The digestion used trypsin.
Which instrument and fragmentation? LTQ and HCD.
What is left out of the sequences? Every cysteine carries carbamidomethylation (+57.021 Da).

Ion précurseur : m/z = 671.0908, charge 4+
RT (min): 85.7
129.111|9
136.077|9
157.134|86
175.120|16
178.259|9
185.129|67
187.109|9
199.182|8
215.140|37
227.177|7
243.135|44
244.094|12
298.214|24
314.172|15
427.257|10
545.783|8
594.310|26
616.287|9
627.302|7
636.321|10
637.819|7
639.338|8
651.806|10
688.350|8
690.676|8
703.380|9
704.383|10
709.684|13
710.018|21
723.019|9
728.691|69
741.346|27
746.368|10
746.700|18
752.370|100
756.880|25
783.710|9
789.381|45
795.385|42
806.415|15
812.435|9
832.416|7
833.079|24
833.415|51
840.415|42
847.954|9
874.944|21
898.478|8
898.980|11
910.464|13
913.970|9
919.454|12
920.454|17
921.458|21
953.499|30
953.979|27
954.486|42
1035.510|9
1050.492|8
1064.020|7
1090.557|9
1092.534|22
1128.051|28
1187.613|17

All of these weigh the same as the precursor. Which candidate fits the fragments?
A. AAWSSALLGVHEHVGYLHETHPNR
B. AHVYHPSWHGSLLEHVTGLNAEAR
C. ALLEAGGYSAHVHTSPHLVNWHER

Answer: C
b and y ions matched to peaks: 1 for A, 1 for B and 29 for C.

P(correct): 0.99
Peaks accounted for: 136.077 (Imm-Y) | 157.134 (a2) | 175.120 (y1) | 185.129 (b2) | 199.182 (internal LL-CO) | 215.140 (internal LE-CO) | 227.177 (internal LL) | 243.135 (internal LE) | 298.214 (b3) | 314.172 (internal LEA) | 427.257 (b4) | 545.783 (y8++) | 594.310 (y9++) | 627.302 (y4) | 636.321 (y16+++) | 688.350 (y11++) | 690.676 (y17+++) | 709.684 (y18+++) | 710.018 (y18+++ M+1) | 728.691 (y19+++) | 741.346 (y5) | 752.370 (y20+++) | 756.880 (y12++) | 795.385 (y21+++) | 806.415 (y13++) | 833.079 (y22+++) | 833.415 (y22+++ M+1) | 840.415 (y6) | 874.944 (y14++) | 910.464 (y15++) | 953.499 (y7) | 953.979 (y16++) | 954.486 (y16++ M+1) | 1035.510 (y17++) | 1064.020 (y18++) | 1090.557 (y8) | 1092.534 (y19++) | 1128.051 (y20++) | 1187.613 (y9)